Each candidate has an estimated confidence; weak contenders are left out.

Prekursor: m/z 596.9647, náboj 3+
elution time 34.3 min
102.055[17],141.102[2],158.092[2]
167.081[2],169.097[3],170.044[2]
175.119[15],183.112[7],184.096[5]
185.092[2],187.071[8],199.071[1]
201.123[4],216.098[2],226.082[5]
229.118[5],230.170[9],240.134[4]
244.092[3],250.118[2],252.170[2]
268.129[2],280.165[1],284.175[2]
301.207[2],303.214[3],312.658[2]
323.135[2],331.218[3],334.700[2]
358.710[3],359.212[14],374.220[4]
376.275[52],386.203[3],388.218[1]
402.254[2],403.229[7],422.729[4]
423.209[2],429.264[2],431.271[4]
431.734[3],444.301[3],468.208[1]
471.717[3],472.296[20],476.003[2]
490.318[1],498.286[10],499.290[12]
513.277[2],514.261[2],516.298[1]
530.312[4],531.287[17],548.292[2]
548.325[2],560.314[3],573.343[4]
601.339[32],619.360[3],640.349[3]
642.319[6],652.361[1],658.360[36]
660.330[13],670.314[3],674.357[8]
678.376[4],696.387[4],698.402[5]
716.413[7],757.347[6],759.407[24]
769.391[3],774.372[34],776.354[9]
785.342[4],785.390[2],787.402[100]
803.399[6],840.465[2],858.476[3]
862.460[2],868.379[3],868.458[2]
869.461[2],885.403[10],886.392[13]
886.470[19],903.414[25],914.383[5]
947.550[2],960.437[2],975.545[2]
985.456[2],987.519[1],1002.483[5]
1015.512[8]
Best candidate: [TMT6plex]-ELEGEVENEQK[Succinyl]R (fairly high, 90%)
Modified residues: a TMT 6/10/11-plex tag on the N-terminus and succinylation on K11 | Calculated mass: 1787.8740 Da | Mass error: -1.0 ppm | Share of listed intensity explained: 67% | Bonds covered: 11 of 11 | Neutral mass: 1787.872 Da | Order taken from the database: none
Ions assigned:
y1: 175.12
y2: 403.23
y3: 531.29
y4: 660.33
y5: 774.37
y6: 903.41
y7: 1002.48
b1: 359.21
b2: 472.30
b3: 601.34
b4: 658.36
b5: 787.40
b6: 886.47
b7: 1015.51
y1-NH3: 158.09
y2-NH3: 386.20
y3-H2O: 513.28
y3-NH3: 514.26
y4-H2O: 642.32
y5-NH3: 757.35
y6-H2O: 885.40
y6-NH3: 886.39
y7-NH3: 985.46
b4-H2O: 640.35
b5-H2O: 769.39
b6-H2O: 868.46
a1: 331.22
a2: 444.30
a3: 573.34
a5: 759.41
a6: 858.48
a7: 987.52
int. EG: 187.07
int. EV-CO: 201.12
int. EN-CO: 216.10
int. EN-H2O: 226.08
int. EV: 229.12
int. EN: 244.09
imm. E: 102.06
tag ion: 230.17
b6-H2O isotope: 869.46

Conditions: The specimen is from Mus musculus. Experimental condition: strain: C57BL/6J; material: quadriceps muscle; extract: TiO2 phosphopeptide enrichment (acetyl-lysine flow-through); sex: female; mixed groups: young, aged, aged + Corylin, pooled reference. Protease for the digest: trypsin. The instrument in this experiment was Orbitrap Fusion Lumos.